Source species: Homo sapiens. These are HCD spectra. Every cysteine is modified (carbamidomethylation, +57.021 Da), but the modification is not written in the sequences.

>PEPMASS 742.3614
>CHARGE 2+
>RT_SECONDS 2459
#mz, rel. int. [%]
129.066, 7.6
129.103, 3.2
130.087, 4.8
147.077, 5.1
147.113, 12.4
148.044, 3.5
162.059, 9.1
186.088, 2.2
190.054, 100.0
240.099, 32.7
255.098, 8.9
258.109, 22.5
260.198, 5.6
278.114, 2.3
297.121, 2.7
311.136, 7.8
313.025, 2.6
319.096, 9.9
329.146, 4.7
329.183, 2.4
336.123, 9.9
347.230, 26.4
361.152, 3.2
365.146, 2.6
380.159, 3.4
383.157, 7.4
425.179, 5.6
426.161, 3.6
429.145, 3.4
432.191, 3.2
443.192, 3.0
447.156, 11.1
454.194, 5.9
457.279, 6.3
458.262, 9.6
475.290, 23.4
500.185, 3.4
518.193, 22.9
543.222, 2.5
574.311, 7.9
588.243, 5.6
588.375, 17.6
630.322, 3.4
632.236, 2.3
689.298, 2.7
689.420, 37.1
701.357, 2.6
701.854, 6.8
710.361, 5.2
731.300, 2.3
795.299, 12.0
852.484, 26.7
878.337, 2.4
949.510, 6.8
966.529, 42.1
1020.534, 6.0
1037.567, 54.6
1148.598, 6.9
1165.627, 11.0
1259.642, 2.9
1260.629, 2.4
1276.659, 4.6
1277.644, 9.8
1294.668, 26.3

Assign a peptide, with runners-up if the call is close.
{"[+42.0106]-M[+15.9949]EQANYTIQSLK": 0.99}

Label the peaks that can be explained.
b1 = 190.05 | y9 = 1037.57 | y8 = 966.53 | y6 = 689.42 | int(EQ-H2O) = 240.10 | y7 = 852.48 | y3 = 347.23 | y11 = 1294.67 | y4 = 475.29 | b4 = 518.19 | int(EQ) = 258.11 | y5 = 588.38 | y1 = 147.11 | b6 = 795.30 | b3 = 447.16 | y10 = 1165.63 | b2 = 319.10 | y11-NH3 = 1277.64 | y4-NH3 = 458.26 | a1 = 162.06 | b2-CH4SO = 255.10 | y10-H2O^2 = 574.31 | int(EQA-H2O) = 311.14 | b3-CH4SO = 383.16 | y10-NH3 = 1148.60 | y8-NH3 = 949.51 | y4-H2O = 457.28 | y9-NH3 = 1020.53 | b4-CH4SO = 454.19 | y2 = 260.20 | precursor-CH4SO^2 = 710.36 | y1-NH3 = 130.09 | int(EQA) = 329.15 | y11-H2O = 1276.66 | b3-H2O = 429.15 | b4-H2O = 500.19 | y1-H2O = 129.10 | int(EQAN) = 443.19 | int(IQS) = 329.18 | b7-H2O = 878.34 | b5 = 632.24 | int(NY) = 278.11 | b6-CH4SO = 731.30 | int(AN) = 186.09

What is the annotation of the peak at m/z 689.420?
Assignment for m/z 689.420: y6, i.e. the last 6 residues (TIQSLK), charge 1+.

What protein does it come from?
Charged multivesicular body protein 5 (CHMP5, Q9NZZ3), residues 89 to 100.

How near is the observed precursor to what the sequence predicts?
From the calculated m/z, 742.3585, an error of +3.9 ppm follows.

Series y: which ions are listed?
y1, y2, y3, y4, y5, y6, y7, y8, y9, y10 and y11.